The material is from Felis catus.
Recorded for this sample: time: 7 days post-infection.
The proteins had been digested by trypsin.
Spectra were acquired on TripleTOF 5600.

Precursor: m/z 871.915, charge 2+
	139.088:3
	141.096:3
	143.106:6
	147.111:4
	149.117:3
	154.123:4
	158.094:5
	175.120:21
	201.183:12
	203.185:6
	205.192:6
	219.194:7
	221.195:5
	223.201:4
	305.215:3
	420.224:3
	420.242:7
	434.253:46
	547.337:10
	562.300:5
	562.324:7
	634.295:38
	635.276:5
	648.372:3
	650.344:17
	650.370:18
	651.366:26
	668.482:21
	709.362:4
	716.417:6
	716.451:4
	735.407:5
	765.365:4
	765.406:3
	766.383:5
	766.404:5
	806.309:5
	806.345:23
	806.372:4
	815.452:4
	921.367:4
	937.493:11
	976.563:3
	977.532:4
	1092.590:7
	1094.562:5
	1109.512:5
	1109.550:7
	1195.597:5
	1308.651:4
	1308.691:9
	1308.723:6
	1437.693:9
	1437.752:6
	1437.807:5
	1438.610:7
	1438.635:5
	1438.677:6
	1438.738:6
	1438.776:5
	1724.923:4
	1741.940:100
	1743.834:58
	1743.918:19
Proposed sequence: [iTRAQ8plex]-EQFLDGDGWTDR
Probability correct: 99%
Not ruled out: none close
Elemental formula: C69[13C]7H111N20[15N]O26; Cleavages seen: 6 of 11; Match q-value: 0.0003; From protein: Calreticulin (CALR, A0ABI8ARZ6); Residues: 25-36
Peak identities:
m/z 175.120: y1
m/z 634.295: y5
m/z 806.345: y7
m/z 921.367: y8
m/z 434.253: b1
m/z 562.324: b2
m/z 937.493: b5
m/z 1109.550: b7
m/z 158.094: y1-NH3
m/z 305.215: cleaved tag